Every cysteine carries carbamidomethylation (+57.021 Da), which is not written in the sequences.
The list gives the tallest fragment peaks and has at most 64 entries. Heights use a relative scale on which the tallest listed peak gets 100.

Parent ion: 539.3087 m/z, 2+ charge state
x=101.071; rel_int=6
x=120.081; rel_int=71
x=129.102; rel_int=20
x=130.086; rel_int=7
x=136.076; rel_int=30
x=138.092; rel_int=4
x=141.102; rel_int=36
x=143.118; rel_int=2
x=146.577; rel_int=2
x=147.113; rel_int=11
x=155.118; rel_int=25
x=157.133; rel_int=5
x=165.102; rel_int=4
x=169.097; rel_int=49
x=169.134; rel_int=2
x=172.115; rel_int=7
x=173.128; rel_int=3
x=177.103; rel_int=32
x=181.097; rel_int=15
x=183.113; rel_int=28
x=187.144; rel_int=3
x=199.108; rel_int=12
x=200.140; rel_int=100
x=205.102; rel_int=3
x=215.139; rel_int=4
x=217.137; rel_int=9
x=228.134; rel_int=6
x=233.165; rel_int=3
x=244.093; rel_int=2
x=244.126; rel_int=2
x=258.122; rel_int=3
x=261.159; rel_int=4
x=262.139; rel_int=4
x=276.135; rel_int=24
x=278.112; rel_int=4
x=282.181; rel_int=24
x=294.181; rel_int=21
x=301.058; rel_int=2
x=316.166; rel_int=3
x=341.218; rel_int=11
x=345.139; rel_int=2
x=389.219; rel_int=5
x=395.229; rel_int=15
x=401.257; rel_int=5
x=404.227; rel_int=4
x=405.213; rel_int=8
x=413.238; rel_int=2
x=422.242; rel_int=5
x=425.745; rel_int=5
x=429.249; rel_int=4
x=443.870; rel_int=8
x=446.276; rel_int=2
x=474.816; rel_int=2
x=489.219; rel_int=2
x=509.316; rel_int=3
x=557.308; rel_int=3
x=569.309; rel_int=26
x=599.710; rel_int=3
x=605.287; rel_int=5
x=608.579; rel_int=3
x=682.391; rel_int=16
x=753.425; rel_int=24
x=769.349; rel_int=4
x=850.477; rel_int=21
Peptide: NLPAIFQFK
Assignment confidence: 0.99
Alternatives: none
PTMs: none
Formula: C53H80N12O12
Monoisotopic mass: 1076.6019 Da
Cleavages seen: 7 of 8
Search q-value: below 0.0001
Assignments: 101.071 -> immonium Q, 120.081 -> immonium F, 129.102 -> y1-H2O, 130.086 -> y1-NH3, 141.102 -> int(PA-CO), 147.113 -> y1, 169.097 -> int(PA), 200.140 -> a2, 228.134 -> b2, 233.165 -> int(IF-CO), 261.159 -> int(IF), 276.135 -> int(FQ), 282.181 -> int(LPA), 294.181 -> y2, 389.219 -> int(IFQ), 404.227 -> y3-H2O, 405.213 -> y3-NH3, 422.242 -> y3, 425.745 -> y7++, 429.249 -> int(PAIF), 557.308 -> int(PAIFQ), 569.309 -> y4, 682.391 -> y5, 753.425 -> y6, 850.477 -> y7

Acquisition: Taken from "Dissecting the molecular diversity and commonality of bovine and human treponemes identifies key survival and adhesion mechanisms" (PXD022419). The sample: material: cell pellet. Proteolysis was carried out with trypsin. Data acquired on Q Exactive.